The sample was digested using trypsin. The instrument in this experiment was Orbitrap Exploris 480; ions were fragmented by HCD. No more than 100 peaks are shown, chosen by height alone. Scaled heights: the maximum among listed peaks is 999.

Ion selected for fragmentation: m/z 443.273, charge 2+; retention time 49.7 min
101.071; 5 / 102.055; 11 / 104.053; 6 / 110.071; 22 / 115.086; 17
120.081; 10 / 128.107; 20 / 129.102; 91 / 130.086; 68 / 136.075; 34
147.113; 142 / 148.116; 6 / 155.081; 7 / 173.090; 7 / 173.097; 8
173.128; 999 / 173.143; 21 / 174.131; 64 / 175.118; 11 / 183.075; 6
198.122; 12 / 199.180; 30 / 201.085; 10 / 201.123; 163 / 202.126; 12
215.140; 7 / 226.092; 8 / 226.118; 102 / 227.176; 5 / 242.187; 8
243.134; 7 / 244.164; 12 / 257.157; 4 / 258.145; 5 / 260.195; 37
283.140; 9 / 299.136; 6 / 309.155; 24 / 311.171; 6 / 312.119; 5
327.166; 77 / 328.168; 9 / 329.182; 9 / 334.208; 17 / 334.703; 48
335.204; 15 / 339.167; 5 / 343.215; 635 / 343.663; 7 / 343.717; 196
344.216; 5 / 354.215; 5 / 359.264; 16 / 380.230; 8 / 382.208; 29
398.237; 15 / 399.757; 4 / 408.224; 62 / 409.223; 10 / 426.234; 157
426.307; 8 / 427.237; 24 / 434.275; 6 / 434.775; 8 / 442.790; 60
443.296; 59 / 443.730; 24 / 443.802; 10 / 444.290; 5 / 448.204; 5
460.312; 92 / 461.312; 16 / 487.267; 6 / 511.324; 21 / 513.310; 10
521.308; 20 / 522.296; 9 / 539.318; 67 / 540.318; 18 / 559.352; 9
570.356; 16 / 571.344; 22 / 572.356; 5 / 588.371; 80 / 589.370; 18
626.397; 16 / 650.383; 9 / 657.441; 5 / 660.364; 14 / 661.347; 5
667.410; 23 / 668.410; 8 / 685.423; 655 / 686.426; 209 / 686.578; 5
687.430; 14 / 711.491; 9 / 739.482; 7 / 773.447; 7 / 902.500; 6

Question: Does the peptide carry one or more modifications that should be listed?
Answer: None.

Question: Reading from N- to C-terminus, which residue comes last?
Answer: K = lysine.

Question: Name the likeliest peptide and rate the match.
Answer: SLPQTVIK
How sure: near certain

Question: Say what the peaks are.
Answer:
147.11 → y1
260.20 → y2
359.26 → y3
460.31 → y4
588.37 → y5
685.42 → y6
343.22 → y6++
399.76 → y7++
201.12 → b2
426.23 → b4
129.10 → y1-H2O
130.09 → y1-NH3
242.19 → y2-H2O
570.36 → y5-H2O
571.34 → y5-NH3
667.41 → y6-H2O
334.21 → y6-H2O++
334.70 → y6-NH3++
408.22 → b4-H2O
173.13 → a2
398.24 → a4
198.12 → int PQ-CO
226.12 → int PQ
309.16 → int PQT-H2O
311.17 → int QTV-H2O
327.17 → int PQT
329.18 → int QTV
539.32 → int PQTVI
101.07 → imm(Q)
148.12 → y1 isotope
174.13 → a2 isotope
202.13 → b2 isotope
328.17 → int PQT isotope
335.20 → y6-NH3++ isotope
343.72 → y6++ isotope
344.22 → y6++ 2nd isotope
409.22 → b4-H2O isotope
427.24 → b4 isotope
461.31 → y4 isotope
540.32 → int PQTVI isotope
589.37 → y5 isotope
668.41 → y6-H2O isotope
686.43 → y6 isotope
687.43 → y6 2nd isotope

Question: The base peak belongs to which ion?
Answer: Peak at m/z 173.128, assigned a2: the first 2 residues (SL), charge 1+, minus CO.

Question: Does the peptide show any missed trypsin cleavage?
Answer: No, none.